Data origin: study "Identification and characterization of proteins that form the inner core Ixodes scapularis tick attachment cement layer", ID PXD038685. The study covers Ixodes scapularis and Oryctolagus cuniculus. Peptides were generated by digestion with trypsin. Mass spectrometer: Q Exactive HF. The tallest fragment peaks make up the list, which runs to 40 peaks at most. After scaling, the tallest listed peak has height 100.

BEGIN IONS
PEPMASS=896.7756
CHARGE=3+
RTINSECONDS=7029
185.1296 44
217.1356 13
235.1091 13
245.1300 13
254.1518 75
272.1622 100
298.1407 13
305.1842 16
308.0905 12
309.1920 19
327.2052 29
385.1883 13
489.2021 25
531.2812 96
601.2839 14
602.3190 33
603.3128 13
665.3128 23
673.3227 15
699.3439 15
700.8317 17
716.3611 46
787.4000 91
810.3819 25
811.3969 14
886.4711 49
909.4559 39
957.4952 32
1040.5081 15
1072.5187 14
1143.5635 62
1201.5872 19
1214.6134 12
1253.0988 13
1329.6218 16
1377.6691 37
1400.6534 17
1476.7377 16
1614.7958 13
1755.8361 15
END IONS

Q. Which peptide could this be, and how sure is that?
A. LASMPFEDIAHVYEQAVANAPEASK - 0.99

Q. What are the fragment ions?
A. {"305.18": "y3+", "531.28": "y5+", "602.32": "y6+", "716.36": "y7+", "787.40": "y8+", "886.47": "y9+", "1214.61": "y12+", "1377.67": "y13+", "1476.74": "y14+", "1143.56": "y21++", "185.13": "b2+", "272.16": "b3+", "254.15": "b3-H2O+", "217.14": "internal PF-CO", "245.13": "internal PF", "298.14": "internal APE", "489.20": "internal PFED", "673.32": "internal PFEDIA"}